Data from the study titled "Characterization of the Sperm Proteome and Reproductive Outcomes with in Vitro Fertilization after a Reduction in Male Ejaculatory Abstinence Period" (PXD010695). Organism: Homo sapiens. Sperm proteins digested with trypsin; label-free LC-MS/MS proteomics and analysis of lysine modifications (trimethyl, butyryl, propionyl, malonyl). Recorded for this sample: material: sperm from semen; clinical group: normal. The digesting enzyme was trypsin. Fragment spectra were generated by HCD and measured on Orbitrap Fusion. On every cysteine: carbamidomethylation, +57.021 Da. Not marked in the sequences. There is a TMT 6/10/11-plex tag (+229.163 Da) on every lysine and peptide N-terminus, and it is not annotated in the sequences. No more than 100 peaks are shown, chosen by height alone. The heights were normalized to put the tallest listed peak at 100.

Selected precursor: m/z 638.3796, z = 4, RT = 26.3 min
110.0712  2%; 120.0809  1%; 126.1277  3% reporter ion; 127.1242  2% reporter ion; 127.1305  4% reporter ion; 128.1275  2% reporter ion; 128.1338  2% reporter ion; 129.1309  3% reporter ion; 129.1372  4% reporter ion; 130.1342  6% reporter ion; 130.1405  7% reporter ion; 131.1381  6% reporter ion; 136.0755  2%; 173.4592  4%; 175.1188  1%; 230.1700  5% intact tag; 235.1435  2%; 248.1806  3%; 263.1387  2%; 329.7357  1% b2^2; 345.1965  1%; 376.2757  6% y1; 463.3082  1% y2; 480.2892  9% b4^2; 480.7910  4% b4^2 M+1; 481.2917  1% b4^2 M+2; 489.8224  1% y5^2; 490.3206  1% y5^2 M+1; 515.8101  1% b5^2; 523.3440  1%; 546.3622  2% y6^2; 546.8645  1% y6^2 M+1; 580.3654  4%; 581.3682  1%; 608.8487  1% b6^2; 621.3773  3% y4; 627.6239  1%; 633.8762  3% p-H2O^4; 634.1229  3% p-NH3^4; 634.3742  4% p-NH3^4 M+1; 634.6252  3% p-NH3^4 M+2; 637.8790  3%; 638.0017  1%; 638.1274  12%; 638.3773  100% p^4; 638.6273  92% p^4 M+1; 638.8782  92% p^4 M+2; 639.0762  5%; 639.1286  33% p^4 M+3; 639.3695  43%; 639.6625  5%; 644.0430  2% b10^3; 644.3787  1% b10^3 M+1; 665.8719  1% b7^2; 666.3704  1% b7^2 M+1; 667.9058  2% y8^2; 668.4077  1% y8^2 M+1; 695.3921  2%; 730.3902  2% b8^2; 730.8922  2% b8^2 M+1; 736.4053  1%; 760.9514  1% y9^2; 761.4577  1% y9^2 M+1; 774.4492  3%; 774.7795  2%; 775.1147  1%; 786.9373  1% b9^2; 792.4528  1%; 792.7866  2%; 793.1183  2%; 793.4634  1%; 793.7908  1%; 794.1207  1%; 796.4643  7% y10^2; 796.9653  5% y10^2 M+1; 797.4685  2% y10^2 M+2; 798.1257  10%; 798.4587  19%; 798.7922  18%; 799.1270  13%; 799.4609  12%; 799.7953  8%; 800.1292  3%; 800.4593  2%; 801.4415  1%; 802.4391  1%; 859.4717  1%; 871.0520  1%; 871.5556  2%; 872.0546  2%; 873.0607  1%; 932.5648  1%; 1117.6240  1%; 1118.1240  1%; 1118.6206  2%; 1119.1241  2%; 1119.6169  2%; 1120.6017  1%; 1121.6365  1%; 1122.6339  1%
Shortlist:
* AKWDAWNELKGTSK [firm, 99%]
PTMs: only the fixed ones
Monoisotopic mass: 2549.4777 Da
Matched intensity: 67%
Bonds covered: 10 of 13
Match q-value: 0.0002
Protein match: Acyl-CoA-binding protein (DBI, P07108)
Observed mass: 2549.489 Da
Order not shown by the fragments: A1-K2, W3-D4, G11-T12